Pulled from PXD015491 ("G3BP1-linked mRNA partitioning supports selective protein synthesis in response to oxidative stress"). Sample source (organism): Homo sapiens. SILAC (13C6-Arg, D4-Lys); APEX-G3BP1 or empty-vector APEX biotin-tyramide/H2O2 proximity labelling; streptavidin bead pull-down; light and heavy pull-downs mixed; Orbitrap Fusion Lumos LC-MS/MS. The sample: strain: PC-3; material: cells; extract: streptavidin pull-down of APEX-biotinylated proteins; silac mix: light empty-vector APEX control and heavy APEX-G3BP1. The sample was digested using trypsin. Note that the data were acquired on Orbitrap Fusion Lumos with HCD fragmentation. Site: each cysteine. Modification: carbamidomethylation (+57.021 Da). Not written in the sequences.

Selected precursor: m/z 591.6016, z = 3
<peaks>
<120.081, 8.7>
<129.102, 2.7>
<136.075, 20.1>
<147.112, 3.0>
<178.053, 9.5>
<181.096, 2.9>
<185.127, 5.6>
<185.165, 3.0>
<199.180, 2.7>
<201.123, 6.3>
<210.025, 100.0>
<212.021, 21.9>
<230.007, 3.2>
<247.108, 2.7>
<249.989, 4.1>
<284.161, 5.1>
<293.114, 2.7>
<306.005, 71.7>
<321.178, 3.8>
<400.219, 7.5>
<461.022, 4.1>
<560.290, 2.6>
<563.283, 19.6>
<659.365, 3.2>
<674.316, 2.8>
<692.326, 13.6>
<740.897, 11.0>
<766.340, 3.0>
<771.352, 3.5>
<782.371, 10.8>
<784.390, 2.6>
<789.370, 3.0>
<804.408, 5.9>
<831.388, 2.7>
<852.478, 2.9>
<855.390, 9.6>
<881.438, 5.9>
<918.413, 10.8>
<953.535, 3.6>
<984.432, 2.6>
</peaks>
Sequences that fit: {"FAQHGTFEYEYSQR(+10)": "90%"}
Molecular formula: C74[13C]6H107N17[15N]4O25
Calculated mass: 1771.7830 Da
Mass error: +0.0 ppm
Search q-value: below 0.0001
Protein: Splicing factor, proline- and glutamine-rich (SFPQ, P23246)
Residues: 480-493
Residues the ladder does not order: F1-F7, S12-Q13
Fragment annotation:
120.08: immonium F
136.08: immonium Y
185.13: y1
400.22: y3
563.28: y4
674.32: y5-H2O
692.33: y5
771.35: b7-H2O
789.37: b7
855.39: y6
918.41: b8
984.43: y7